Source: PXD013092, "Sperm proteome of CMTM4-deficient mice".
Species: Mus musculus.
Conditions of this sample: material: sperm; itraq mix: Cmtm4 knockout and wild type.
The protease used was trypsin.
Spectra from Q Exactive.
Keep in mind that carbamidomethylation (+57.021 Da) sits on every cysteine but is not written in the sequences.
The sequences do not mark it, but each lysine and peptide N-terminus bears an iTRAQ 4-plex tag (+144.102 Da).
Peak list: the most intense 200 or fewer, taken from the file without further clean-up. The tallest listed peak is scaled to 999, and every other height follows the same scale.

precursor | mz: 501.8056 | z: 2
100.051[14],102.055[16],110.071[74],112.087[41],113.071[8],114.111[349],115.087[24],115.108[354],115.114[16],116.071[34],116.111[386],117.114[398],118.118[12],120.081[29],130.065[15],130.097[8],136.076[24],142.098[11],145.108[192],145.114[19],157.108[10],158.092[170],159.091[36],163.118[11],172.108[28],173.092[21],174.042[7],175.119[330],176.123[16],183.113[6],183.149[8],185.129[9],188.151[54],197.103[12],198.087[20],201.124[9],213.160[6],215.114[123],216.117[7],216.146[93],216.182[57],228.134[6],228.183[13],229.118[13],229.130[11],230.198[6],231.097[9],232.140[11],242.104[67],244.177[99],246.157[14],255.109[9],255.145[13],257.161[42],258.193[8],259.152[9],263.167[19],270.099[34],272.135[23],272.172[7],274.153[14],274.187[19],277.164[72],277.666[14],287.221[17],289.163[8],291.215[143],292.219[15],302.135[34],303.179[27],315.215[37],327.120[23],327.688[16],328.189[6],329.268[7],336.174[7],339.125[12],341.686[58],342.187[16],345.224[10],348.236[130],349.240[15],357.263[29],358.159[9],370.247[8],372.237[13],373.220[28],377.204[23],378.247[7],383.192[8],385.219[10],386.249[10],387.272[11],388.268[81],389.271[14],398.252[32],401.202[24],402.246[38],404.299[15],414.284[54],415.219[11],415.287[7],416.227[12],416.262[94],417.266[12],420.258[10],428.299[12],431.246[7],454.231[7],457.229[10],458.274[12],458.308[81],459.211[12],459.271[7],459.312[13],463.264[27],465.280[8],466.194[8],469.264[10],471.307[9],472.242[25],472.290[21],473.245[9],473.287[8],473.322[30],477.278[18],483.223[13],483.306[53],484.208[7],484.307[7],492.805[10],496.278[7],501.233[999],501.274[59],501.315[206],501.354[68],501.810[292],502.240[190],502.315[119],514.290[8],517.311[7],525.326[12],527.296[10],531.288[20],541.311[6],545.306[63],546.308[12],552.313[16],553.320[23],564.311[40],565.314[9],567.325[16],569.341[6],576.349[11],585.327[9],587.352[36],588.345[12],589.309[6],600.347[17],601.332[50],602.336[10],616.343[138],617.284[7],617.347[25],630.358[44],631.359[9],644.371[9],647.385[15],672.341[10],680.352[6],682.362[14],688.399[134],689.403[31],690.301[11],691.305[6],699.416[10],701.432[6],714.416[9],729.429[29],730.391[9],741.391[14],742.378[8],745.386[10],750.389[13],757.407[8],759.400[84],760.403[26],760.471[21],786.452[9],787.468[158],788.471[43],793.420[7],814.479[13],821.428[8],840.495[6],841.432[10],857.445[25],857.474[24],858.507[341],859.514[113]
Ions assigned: y1+ (175.119), y2+ (274.187), y3+ (387.272), y4+ (458.308), y5+ (587.352), y6+ (688.399), y7+ (787.468), b1+ (216.146), b2+ (315.215), b3+ (416.262), b4+ (545.306), b5+ (616.343), b6+ (729.429), y1-H2O+ (157.108), y1-NH3+ (158.092), y2-NH3+ (257.161), y3-NH3+ (370.247), y5-H2O+ (569.341), b3-H2O+ (398.252), b4-H2O+ (527.296), a1+ (188.151), a2+ (287.221), a3+ (388.268), a4+ (517.311), a5+ (588.345), a6+ (701.432), prec-H2O++ (492.805), prec++ (501.810), internal-TEA (302.135), internal-VTEA (401.202), internal-TEAI (415.219), imm(E) (102.055), imm(R-NH3) (112.087), cleaved tag (145.108), reporter (114.111), reporter (115.108), reporter (115.114), reporter (116.111), reporter (117.114), reporter iso1 (118.118), y1+ iso1 (176.123), a3+ iso1 (389.271), b3+ iso1 (417.266), y4+ iso1 (459.312), prec++ iso1 (502.315), b4+ iso1 (546.308), b5+ iso1 (617.347), y6+ iso1 (689.403), y7+ iso1 (788.471)
Top candidate: AVTEAIVR
Match probability: 99%
Backbone bonds with an ion: 7 of 7